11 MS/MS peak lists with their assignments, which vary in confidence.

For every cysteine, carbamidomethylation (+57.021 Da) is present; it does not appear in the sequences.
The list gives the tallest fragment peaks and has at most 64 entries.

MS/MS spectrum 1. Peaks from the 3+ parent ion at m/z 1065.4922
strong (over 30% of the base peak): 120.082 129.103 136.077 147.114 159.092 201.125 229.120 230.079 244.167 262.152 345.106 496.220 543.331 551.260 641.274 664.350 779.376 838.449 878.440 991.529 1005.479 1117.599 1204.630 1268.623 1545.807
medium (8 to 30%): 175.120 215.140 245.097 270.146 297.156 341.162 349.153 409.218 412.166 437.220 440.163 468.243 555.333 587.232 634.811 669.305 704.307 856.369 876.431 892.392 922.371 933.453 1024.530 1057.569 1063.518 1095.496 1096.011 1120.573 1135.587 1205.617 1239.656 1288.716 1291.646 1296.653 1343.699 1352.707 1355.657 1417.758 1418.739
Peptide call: EPACFSTVIPGWFSEMSPM(ox)WPGEAHSLK (strong)
Bonds covered: 8 of 27
Order taken from the database: E1-V8, P10-M16, P18-M19, P21-E23, A24-L27
Ion assignments: 120.082 [imm F], 129.103 [y1-H2O], 147.114 [y1], 159.092 [imm W], 270.146 [a3], 341.162 [int. PGW], 440.163 [b4-H2O], 555.333 [y5], 587.232 [b5-H2O], 634.811 [y11²⁺], 704.307 [int. PGWFSE], 838.449 [y8], 892.392 [b8], 1005.479 [b9], 1024.530 [y9], 1095.496 [y19²⁺], 1268.623 [y11], 1291.646 [y12-CH4SO], 1355.657 [y12]

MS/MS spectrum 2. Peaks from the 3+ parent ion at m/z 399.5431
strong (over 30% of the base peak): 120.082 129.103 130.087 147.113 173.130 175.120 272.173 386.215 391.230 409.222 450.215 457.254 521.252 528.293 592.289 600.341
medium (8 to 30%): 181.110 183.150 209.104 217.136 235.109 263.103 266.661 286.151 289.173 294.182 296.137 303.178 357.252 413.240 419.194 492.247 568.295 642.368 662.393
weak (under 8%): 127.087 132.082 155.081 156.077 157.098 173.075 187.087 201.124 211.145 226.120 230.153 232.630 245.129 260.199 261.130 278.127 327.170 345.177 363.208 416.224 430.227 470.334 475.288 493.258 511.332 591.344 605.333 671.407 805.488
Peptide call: TKDFLAAM(ox)QR (very strong)
Bonds covered: 8 of 9
Order taken from the database: T1-K2
Ion assignments: 120.082 [imm F], 175.120 [y1], 230.153 [b2], 261.130 [y4²⁺], 286.151 [y2-NH3], 303.178 [y2], 327.170 [b3-H2O], 345.177 [b3], 386.215 [y3-CH4SO], 450.215 [y3], 457.254 [y4-CH4SO], 492.247 [b4], 521.252 [y4], 528.293 [y5-CH4SO], 592.289 [y5], 605.333 [b5]

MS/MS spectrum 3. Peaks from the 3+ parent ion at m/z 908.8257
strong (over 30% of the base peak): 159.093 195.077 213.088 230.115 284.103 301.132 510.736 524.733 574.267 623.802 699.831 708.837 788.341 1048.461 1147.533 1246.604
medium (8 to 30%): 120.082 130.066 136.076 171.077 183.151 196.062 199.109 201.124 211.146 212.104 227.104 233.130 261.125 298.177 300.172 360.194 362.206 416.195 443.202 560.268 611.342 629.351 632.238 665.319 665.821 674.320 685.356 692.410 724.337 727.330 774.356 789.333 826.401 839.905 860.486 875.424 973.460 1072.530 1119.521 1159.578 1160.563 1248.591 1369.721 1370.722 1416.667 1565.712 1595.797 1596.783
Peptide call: VIVQVSYAIGVPEPLSVFVDSYGTGK (strong)
Bonds covered: 9 of 25
Source protein: S-adenosylmethionine synthase 4 (METK4, Q9LUT2)
Order taken from the database: V1-A8, I9-V11, P12-E13, P14-L15, D20-Y22, G23-K26
Ion assignments: 120.082 [imm F], 136.076 [imm Y], 362.206 [y4], 685.356 [y13²⁺], 727.330 [y7], 826.401 [y8], 860.486 [b8], 973.460 [y9], 1072.530 [y10], 1159.578 [y11], 1369.721 [y13], 1370.722 [y13+i], 1595.797 [y15]

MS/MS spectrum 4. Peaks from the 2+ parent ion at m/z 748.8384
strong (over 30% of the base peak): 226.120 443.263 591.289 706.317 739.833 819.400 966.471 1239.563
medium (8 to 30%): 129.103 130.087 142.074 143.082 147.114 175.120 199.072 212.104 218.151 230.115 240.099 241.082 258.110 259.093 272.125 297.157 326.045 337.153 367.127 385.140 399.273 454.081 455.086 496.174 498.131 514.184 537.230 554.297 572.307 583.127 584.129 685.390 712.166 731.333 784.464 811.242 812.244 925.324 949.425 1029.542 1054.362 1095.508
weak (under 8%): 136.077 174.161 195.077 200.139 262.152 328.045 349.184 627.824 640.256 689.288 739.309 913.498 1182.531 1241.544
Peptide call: QEGSEFLDNQSSR (very strong)
Bonds covered: 10 of 12
Order taken from the database: Q1-E2, N9-Q10
Ion assignments: 175.120 [y1], 230.115 [a2], 240.099 [b2-H2O], 241.082 [b2-NH3], 258.110 [b2], 262.152 [y2], 349.184 [y3], 385.140 [b4-NH3], 514.184 [b5-NH3], 591.289 [y5], 689.288 [y6-NH3], 706.317 [y6], 739.833 [p-H2O²⁺], 819.400 [y7], 966.471 [y8], 1095.508 [y9], 1182.531 [y10], 1239.563 [y11]

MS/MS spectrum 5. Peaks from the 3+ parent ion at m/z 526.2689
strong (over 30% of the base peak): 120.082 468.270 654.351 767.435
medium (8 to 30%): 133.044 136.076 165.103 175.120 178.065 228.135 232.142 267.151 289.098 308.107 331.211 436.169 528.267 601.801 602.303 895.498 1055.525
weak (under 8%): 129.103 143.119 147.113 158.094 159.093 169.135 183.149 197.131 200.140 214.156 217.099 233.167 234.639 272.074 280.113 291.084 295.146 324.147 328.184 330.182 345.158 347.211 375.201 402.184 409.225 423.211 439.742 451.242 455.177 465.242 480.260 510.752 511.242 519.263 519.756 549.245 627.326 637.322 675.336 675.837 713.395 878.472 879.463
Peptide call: GGIFFCQIWHVGR (very strong)
Bonds covered: 10 of 12
Order taken from the database: G1-I3
Ion assignments: 120.082 [imm F], 133.044 [imm C(cam)], 158.094 [y1-NH3], 159.093 [imm W], 175.120 [y1], 200.140 [a3], 228.135 [b3], 232.142 [y2], 234.639 [y4²⁺], 267.151 [int. FF-CO], 280.113 [int. FC-CO], 289.098 [int. CQ], 295.146 [int. FF], 308.107 [int. FC], 324.147 [int. WH], 331.211 [y3], 347.211 [a4], 375.201 [b4], 402.184 [int. CQI], 436.169 [int. FCQ], 439.742 [y7-NH3²⁺], 451.242 [y4-NH3], 455.177 [int. FFC], 468.270 [y4], 519.756 [y8-NH3²⁺], 528.267 [y8²⁺], 601.801 [y9²⁺], 602.303 [y9²⁺+i], 637.322 [y5-NH3], 654.351 [y5], 675.336 [y10²⁺], 675.837 [y10²⁺+i], 767.435 [y6], 878.472 [y7-NH3], 895.498 [y7], 1055.525 [y8]

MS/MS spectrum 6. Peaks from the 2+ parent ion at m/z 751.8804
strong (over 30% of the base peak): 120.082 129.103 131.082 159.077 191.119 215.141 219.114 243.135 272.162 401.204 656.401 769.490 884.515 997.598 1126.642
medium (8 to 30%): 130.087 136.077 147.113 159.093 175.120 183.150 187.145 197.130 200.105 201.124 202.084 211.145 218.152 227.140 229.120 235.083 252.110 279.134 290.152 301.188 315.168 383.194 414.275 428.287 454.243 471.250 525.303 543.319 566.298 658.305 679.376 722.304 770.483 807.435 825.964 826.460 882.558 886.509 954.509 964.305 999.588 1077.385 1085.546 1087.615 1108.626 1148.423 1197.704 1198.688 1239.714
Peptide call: AFAQMFQINYAAK (very strong)
Bonds covered: 9 of 12
Order taken from the database: A1-F2, N9-A11
Ion assignments: 120.082 [imm F], 129.103 [y1-H2O], 130.087 [y1-NH3], 136.077 [imm Y], 147.113 [y1], 191.119 [a2], 201.124 [y2-NH3], 218.152 [y2], 219.114 [b2], 272.162 [y3-NH3], 290.152 [b3], 566.298 [y5], 679.376 [y6], 807.435 [y7], 954.509 [y8], 1085.546 [y9]

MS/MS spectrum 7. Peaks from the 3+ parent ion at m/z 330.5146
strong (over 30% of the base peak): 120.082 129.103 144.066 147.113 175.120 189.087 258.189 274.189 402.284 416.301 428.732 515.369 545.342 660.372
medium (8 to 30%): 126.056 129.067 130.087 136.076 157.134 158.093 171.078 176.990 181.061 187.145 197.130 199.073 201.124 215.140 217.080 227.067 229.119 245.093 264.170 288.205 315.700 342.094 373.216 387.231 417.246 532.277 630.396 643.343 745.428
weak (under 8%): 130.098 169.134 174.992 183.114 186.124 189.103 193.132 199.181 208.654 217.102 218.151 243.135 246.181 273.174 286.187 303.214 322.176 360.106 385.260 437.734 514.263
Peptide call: DTIDELRK (very strong)
Bonds covered: 6 of 7
Order taken from the database: D1-T2
Ion assignments: 129.103 [y1-H2O], 130.087 [y1-NH3], 147.113 [y1], 189.087 [a2], 199.073 [b2-H2O], 208.654 [y3²⁺], 217.080 [b2], 264.170 [y4-H2O²⁺], 273.174 [y4²⁺], 286.187 [y2-NH3], 303.214 [y2], 322.176 [y5-NH3²⁺], 387.231 [y6²⁺], 416.301 [y3], 514.263 [int. DELR], 545.342 [y4], 643.343 [y5-NH3], 660.372 [y5]

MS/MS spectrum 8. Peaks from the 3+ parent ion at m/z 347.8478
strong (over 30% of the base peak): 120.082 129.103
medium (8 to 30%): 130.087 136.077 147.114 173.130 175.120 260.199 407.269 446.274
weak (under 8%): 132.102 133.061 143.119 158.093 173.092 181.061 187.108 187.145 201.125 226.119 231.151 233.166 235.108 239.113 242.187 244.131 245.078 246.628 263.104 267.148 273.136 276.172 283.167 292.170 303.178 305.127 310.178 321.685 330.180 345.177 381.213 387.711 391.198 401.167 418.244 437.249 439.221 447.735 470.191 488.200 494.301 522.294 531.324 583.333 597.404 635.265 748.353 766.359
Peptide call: KFDVEEFK (weak)
Ion assignments: 120.082 [imm F], 129.103 [y1-H2O], 130.087 [y1-NH3], 147.114 [y1], 235.108 [int. FD-CO], 263.104 [int. FD], 276.172 [b2], 391.198 [b3], 748.353 [b6], 766.359 [y6]

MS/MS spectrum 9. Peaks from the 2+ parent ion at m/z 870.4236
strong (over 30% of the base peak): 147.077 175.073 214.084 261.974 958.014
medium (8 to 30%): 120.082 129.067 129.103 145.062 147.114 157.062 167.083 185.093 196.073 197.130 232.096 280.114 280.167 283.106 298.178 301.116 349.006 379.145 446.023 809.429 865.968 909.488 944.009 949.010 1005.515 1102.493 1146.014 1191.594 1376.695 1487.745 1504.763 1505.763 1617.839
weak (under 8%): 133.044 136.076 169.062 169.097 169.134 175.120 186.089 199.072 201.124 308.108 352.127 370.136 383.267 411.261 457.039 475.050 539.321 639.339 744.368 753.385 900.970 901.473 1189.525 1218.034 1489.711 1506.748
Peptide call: CFAGLWSLDDSEIVK (strong)
Bonds covered: 5 of 14
Order taken from the database: C1-F2, G4-L5, S7-V14
Ion assignments: 120.082 [imm F], 129.103 [y1-H2O], 133.044 [a1], 147.114 [y1], 280.114 [a2], 308.108 [b2], 379.145 [b3], 1005.515 [y9], 1191.594 [y10]

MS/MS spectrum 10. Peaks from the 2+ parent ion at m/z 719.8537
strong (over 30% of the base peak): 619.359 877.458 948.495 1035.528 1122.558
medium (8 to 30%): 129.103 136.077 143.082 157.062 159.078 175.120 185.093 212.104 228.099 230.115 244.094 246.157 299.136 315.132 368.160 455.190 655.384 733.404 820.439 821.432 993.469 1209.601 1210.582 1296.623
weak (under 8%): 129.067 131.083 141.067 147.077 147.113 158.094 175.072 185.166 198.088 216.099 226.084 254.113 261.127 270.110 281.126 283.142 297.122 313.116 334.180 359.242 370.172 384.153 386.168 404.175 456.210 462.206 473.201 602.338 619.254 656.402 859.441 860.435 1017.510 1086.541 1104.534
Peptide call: AASSSSAGSNPYIAR (very strong)
Bonds covered: 12 of 14
Order taken from the database: P11-Y12
Ion assignments: 129.067 [int. AG], 131.083 [int. AS-CO], 136.077 [imm Y], 141.067 [int. AS-H2O], 143.082 [b2], 147.077 [int. SS-CO], 157.062 [int. SS-H2O], 158.094 [y1-NH3], 159.078 [int. AS], 175.072 [int. SS], 175.120 [y1], 198.088 [int. SAG-H2O], 212.104 [b3-H2O], 216.099 [int. SAG], 230.115 [b3], 246.157 [y2], 261.127 [int. PY], 299.136 [b4-H2O], 359.242 [y3], 386.168 [b5-H2O], 473.201 [b6-H2O], 602.338 [y5-NH3], 619.359 [y5], 733.404 [y6], 820.439 [y7], 859.441 [y8-H2O], 860.435 [y8-NH3], 877.458 [y8], 948.495 [y9], 1017.510 [y10-H2O], 1035.528 [y10], 1122.558 [y11], 1209.601 [y12], 1296.623 [y13]

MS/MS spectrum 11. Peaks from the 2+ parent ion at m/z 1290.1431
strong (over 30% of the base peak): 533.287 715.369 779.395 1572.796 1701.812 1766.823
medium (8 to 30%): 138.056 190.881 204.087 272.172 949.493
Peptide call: GVVATTDAVEGCTGVNVAVM(ox)VGGFPR (weak)
Ion assignments: 272.172 [y2], 533.287 [y5], 715.369 [b8], 779.395 [y7], 949.493 [y9], 1572.796 [y16-CH4SO], 1701.812 [b18]

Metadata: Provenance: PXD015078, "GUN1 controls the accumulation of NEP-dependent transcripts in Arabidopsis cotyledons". The biological material was derived from Arabidopsis thaliana. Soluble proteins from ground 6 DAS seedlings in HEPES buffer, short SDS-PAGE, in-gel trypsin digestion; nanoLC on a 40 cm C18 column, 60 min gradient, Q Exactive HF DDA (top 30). enzyme=trypsin.